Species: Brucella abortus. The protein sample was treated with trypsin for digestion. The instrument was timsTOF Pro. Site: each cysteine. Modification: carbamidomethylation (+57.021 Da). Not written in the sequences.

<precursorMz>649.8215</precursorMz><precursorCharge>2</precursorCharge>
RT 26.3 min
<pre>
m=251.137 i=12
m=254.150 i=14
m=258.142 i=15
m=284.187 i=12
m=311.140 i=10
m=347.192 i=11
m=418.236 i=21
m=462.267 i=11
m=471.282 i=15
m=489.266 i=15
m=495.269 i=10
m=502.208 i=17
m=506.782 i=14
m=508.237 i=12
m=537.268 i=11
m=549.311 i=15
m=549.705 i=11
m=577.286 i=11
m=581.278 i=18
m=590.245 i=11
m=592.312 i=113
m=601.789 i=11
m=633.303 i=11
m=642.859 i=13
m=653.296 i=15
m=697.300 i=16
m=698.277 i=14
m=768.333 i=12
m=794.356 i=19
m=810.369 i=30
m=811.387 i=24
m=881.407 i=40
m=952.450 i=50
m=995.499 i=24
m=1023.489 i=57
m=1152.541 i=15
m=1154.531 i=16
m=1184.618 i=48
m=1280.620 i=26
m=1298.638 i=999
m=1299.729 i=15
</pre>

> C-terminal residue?
Lysine, K.

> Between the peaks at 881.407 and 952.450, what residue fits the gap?
The gap equals 71.043 and corresponds to alanine (A), which has a residue mass of 71.037.

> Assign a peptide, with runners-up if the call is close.
DRDYFIAAAEK (firm)

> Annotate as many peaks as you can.
258.142 y2-H2O; 347.192 y3; 418.236 y4; 489.266 y5; 592.312 y10^2; 697.300 b5; 810.369 b6; 881.407 b7; 952.450 b8; 995.499 a9; 1023.489 b9; 1152.541 b10; 1298.638 parent

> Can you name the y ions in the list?
y3, y4, y5 and y10.

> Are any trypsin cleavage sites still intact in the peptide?
1: after R2.